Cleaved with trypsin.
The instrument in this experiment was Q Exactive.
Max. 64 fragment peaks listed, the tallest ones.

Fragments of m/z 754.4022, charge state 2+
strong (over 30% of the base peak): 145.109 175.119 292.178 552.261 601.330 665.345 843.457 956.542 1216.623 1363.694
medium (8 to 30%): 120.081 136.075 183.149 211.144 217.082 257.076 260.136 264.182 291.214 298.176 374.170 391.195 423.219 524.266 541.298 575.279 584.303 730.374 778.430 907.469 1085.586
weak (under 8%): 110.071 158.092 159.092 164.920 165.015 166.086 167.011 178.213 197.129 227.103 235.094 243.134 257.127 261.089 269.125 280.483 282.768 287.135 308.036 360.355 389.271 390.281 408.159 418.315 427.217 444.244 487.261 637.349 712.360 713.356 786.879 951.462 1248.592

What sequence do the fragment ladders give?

Precursor neutral mass is 1506.790 Da (m/z 754.4022, charge state 2+).

y ions in order from the C-terminus, measured from water plus a proton (19.018):
y1 175.119: +156.101 = R
y3 391.195: +216.076 = possibly D + T, or E + S (order not shown)
y5 601.330: +210.135 = possibly L/I + P (order not shown)
y6 730.374: +129.044 = E
y7 843.457: +113.083 = L/I
y8 956.542: +113.085 = L/I
y9 1085.586: +129.044 = E
y10 1216.623: +131.037 = M
Step from the final y ion to the whole peptide (MH+): 291.17 = F with the terminal +144.10

Take a proton (1.007) as the start and read the b series from the N-terminus:
b1 292.178: +291.171 = F with the terminal +144.10
b2 423.219: +131.041 = M
b3 552.261: +129.042 = E
b4 665.345: +113.084 = L/I
b5 778.430: +113.085 = L/I
b6 907.469: +129.039 = E

These steps get as far as (+144.10)-FMELLE{210.135}{216.076}R, leaving the gaps open. L = Leu or Ile.

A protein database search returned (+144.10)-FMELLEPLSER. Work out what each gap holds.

PL accounts for the 210.135 gap (calc. 210.137).
SE accounts for the 216.076 gap (calc. 216.075).
The whole peptide comes to 1506.787 Da, against 1506.790 measured.

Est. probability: 0.99
Peak identities: y5 at 601.330, b3 at 552.261, y1 at 175.119, y8 at 956.542, y10 at 1216.623, y7 at 843.457, b4 at 665.345, intact tag at 145.109, b1 at 292.178, y9 at 1085.586, y5-NH3 at 584.303, Imm-F at 120.081, y6 at 730.374, b6 at 907.469, y3-NH3 at 374.170, y3 at 391.195, a3 at 524.266, a1 at 264.182, int SE at 217.082, b2 at 423.219, int PLS at 298.176, int PL-CO at 183.149, b5 at 778.430, int PL at 211.144, int ME at 261.089, a4 at 637.349, y1-NH3 at 158.092, int EPLS at 427.217, int MELL at 487.261, int EL at 243.134, y6-H2O at 712.360, y2-NH3 at 287.135, int EP at 227.103